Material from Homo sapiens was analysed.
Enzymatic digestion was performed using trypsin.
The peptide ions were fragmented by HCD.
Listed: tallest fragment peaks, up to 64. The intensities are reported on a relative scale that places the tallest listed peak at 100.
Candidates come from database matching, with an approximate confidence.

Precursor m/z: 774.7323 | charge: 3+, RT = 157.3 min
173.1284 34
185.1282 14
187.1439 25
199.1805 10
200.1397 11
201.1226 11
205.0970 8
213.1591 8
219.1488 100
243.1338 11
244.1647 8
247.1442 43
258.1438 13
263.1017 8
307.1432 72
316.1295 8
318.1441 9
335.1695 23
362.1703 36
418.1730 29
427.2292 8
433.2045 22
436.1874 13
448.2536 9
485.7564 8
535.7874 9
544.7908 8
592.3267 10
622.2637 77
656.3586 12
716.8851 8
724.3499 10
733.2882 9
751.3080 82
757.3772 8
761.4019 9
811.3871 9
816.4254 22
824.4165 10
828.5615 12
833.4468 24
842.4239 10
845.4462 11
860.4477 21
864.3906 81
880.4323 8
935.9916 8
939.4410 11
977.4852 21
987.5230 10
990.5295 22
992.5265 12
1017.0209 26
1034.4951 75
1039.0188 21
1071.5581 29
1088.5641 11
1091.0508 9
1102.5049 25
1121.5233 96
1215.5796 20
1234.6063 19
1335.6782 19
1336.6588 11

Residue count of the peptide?
A total of 20 residues.

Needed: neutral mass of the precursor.
2321.175 Da, which is the difference m/z − 1.00728 multiplied by 3.

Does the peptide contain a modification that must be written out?
Yes, record carbamylation on K9 and carbamidomethylation on C19.

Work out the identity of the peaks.
ion	m/z
int. LS-CO	173.1284
int. AK	200.1397
int. LS	201.1226
a2	219.1488
int. LE	243.1338
b2	247.1442
int. LSG	258.1438
int. FD	263.1017
y2	307.1432
int. EW	316.1295
b3	362.1703
y3-H2O	418.1730
int. PSAK(carb)	427.2292
b4	433.2045
y3	436.1874
b9-NH3^2+	485.7564
b10-H2O^2+	535.7874
b10^2+	544.7908
b11-H2O^2+	592.3267
y4	622.2637
y5-H2O	733.2882
y5	751.3080
b8	816.4254
y6	864.3906
y7	977.4852
b9	987.5230
y8	1034.4951
b10-NH3	1071.5581
b10	1088.5641
y9	1121.5233
y10	1234.6063

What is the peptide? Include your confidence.
VFDAKPSAK(carb)TLSGLLEWEC(cam)K
Estimated confidence: highly likely, 95%
Alternative assignments: nothing close

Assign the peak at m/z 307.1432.
m/z 307.1432 represents y2, namely the last 2 residues (CK), charge 1+.

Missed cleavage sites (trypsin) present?
None.

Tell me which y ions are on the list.
y2, y3, y4, y5, y6, y7, y8, y9 and y10.

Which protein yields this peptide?
Heterogeneous nuclear ribonucleoprotein L-like (HNRNPLL, Q8WVV9), residues 487 to 506.